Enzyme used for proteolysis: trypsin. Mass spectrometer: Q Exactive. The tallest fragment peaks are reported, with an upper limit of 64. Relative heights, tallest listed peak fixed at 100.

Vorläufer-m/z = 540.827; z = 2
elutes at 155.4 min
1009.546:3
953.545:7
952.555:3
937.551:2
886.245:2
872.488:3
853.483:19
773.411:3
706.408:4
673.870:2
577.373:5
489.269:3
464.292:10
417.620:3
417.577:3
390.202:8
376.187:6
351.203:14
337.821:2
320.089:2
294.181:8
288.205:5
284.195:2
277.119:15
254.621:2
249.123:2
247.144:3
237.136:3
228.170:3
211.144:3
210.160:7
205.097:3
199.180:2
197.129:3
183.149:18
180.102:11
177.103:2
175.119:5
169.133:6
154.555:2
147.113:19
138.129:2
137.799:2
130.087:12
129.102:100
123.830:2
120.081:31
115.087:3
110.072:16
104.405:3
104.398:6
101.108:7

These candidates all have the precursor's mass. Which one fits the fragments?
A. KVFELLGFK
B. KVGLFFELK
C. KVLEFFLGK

Answer A: KVFELLGFK. Series b and y, matched ions: 9 for A, 4 for B and 5 for C.

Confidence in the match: 0.99
Assignments: a1 101.108, imm(F) 120.081, y1-H2O 129.102, y1-NH3 130.087, y1 147.113, b2-H2O 210.160, b2-NH3 211.144, b2 228.170, int LLG 284.195, y2 294.181, y3 351.203, int VFE 376.187, int FEL 390.202, y4 464.292, int VFEL 489.269, y5 577.373, y6 706.408, y7 853.483, y8 952.555